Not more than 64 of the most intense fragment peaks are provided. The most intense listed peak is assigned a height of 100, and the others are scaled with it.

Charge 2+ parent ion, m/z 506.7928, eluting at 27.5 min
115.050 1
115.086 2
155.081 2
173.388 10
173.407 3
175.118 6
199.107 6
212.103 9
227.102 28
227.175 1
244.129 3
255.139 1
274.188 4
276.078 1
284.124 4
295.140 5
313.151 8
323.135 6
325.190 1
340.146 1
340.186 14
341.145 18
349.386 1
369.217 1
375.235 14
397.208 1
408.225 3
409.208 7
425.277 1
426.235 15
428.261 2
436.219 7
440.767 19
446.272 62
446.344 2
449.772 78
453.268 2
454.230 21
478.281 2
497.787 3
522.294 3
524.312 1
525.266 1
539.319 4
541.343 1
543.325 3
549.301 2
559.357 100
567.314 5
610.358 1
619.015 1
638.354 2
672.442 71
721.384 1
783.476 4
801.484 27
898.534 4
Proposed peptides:
  GGPELIATVR: 0.99
Mods: none
Chemical formula: C44H77N13O14
Error: -0.2 ppm
Intensity explained: 92%
Bonds covered: 9 of 9
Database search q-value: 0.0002
Protein's organism: Ferrimicrobium acidiphilum
Precursor neutral mass: 1011.571 Da
Residues whose order the peaks leave open: none
Fragment matches:
b2: 115.050
int. GP: 155.081
y1: 175.118
int. PE-CO: 199.107
b3: 212.103
int. PE: 227.102
int. LI: 227.175
y2: 274.188
int. GPE: 284.124
a4: 313.151
b4-H2O: 323.135
int. PEL: 340.186
b4: 341.145
y3: 375.235
int. GPEL: 397.208
a5: 426.235
y4-H2O: 428.261
b5-H2O: 436.219
y8-H2O²⁺: 440.767
y4: 446.272
y8²⁺: 449.772
int. PELI: 453.268
b5: 454.230
y9²⁺: 478.281
precursor-H2O²⁺: 497.787
int. PELIA: 524.312
a6: 539.319
y5-H2O: 541.343
b6-H2O: 549.301
y5: 559.357
b6: 567.314
a7: 610.358
b7: 638.354
y6: 672.442
b8-H2O: 721.384
y7-H2O: 783.476
y7: 801.484
y8: 898.534

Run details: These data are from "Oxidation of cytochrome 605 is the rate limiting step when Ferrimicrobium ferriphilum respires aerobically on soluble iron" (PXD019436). The sample was sourced from Ferrimicrobium acidiphilum DSM 19497. Sample conditions: run type: fraction series; strain: DSM 19497; material: cells; fraction: basic reverse phase fraction 07. Digestion protease: trypsin. Instrument: Orbitrap Fusion (fragmentation by HCD).